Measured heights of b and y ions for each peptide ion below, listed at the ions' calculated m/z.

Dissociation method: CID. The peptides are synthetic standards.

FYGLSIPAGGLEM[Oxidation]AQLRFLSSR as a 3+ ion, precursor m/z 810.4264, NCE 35
[311.139:20] b2,
[368.160:40] b3,
[481.245:20] b4,
[568.277:20] b5,
[681.361:60] b6,
[762.404:10] y13++,
[765.437:10] y6,
[778.413:10] b7,
[790.914:30] y14++,
[826.433:10] y15++,
[874.959:999] y16++,
[931.501:110] y17++,
[975.017:360] y18++,
[1031.559:30] y19++,
[1060.070:280] y20++

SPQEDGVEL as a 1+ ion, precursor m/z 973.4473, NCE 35
[313.151:20] b3,
[442.193:120] b4,
[557.220:370] b5,
[614.242:90] b6,
[661.304:60] y6,
[713.310:999] b7,
[789.362:160] y7,
[842.353:929] b8,
[886.415:30] y8

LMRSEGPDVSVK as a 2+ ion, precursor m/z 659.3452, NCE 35
[245.132:10] b2,
[246.181:70] y2,
[333.213:120] y3,
[401.233:50] b3,
[432.282:549] y4,
[443.708:40] b8++,
[488.265:30] b4,
[493.242:40] b9++,
[537.283:110] y10++,
[547.309:10] y5,
[586.292:50] b11++,
[602.803:60] y11++,
[617.308:220] b5,
[644.361:70] y6,
[674.329:40] b6,
[701.383:170] y7,
[830.425:20] y8,
[886.409:999] b8,
[917.457:70] y9,
[985.477:210] b9,
[1072.509:180] b10,
[1073.559:90] y10,
[1171.578:310] b11

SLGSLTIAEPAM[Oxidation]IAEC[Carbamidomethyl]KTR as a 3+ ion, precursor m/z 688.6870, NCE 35
[201.123:20] b2,
[258.145:20] b3,
[276.167:10] y2,
[345.177:30] b4,
[458.261:90] b5,
[512.749:10] y8++,
[548.268:10] y9++,
[559.309:60] b6,
[564.292:100] y4,
[596.794:310] y10++,
[661.316:330] y11++,
[672.393:120] b7,
[696.834:230] y12++,
[743.430:30] b8,
[753.376:440] y13++,
[764.372:70] y6,
[803.900:839] y14++,
[860.442:230] y15++,
[872.472:20] b9,
[877.456:150] y7,
[894.947:20] b17++,
[903.958:110] y16++,
[932.469:999] y17++,
[1192.581:10] y10